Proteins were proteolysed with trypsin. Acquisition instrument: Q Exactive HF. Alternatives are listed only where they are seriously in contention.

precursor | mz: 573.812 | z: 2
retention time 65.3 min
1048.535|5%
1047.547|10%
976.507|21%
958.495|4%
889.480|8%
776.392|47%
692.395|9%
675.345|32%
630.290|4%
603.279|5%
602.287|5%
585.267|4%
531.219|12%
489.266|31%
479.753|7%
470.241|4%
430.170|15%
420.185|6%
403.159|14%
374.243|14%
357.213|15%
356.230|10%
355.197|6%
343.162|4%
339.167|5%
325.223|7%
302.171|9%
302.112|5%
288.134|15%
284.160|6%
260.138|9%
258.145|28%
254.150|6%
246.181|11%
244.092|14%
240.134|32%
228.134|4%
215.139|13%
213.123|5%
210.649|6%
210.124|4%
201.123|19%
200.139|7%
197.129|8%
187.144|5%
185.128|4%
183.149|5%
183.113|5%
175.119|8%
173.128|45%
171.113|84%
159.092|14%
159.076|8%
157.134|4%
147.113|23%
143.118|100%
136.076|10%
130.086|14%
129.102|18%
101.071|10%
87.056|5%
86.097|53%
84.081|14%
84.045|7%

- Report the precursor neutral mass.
  Result 1145.609 Da; calc: (m/z − 1.00728) × 2.

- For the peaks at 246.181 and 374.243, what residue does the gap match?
  The gap equals 128.062 and corresponds to glutamine (Q), which has a residue mass of 128.059.

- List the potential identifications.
  VASLTWDQVK
P(correct): 99%

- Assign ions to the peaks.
  147.11  y1
246.18  y2
374.24  y3
489.27  y4
675.35  y5
776.39  y6
889.48  y7
976.51  y8
1047.55  y9
171.11  b2
258.15  b3
129.10  y1-H2O
130.09  y1-NH3
356.23  y3-H2O
357.21  y3-NH3
958.50  y8-H2O
479.75  y8-H2O^2
240.13  b3-H2O
143.12  a2
159.08  int. AS
173.13  int. SL-CO
183.11  int. SL-H2O
187.14  int. LT-CO
197.13  int. LT-H2O
200.14  int. QV-CO
201.12  int. SL
215.14  int. LT
228.13  int. QV
244.09  int. DQ
260.14  int. TW-CO
284.16  int. SLT-H2O
288.13  int. TW
302.11  int. WD
302.17  int. SLT
343.16  int. DQV
403.16  int. TWD
430.17  int. WDQ
531.22  int. TWDQ
84.05  Q-NH3 immonium
84.08  K-NH3 immonium
86.10  L/I immonium
101.07  Q immonium
159.09  W immonium

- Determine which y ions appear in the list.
  y1, y2, y3, y4, y5, y6, y7, y8 and y9.